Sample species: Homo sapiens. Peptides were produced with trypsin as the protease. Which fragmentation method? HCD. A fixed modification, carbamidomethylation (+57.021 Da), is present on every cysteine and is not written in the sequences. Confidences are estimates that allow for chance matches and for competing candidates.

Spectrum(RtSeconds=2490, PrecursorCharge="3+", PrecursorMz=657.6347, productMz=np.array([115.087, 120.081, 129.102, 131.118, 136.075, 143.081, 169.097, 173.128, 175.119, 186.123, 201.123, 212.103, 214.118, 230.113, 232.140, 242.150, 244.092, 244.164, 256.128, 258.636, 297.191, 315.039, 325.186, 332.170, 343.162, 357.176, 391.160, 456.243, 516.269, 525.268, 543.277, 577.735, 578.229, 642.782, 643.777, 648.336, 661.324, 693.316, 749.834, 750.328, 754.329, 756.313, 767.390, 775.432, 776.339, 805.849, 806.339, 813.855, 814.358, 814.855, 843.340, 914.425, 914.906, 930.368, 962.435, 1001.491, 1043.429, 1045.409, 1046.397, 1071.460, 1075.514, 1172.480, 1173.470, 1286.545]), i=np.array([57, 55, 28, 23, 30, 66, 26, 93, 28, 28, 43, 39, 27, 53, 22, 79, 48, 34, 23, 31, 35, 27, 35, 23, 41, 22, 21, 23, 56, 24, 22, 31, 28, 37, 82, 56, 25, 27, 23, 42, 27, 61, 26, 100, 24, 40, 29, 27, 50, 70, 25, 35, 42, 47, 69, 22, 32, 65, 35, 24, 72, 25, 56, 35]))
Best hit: AASIENVLQ(+0.98)DSSPEHCGR
How sure: firm
Monoisotopic mass: 1969.8800 Da | Protein match: E3 ubiquitin-protein ligase MGRN1 (MGRN1, O60291) | Position in protein: 513-530 | Taxon: Homo sapiens | Precursor neutral mass: 1969.882 Da | Residues the ladder does not order: Q9-C16
Peak assignments: y11++ (643.777) | y14++ (814.855) | b2 (143.081) | a2 (115.087) | y10 (1173.470) | b3 (230.113) | y16++ (914.906) | y13++ (750.328) | internal ENV (343.162) | y14-H2O++ (805.849) | b3-H2O (212.103) | b4-H2O (325.186) | y11 (1286.545) | y14-NH3++ (806.339) | y10-H2O++ (578.229) | y1 (175.119) | y12++ (693.316) | internal IENV (456.243) | y2 (232.140) | internal IEN (357.176)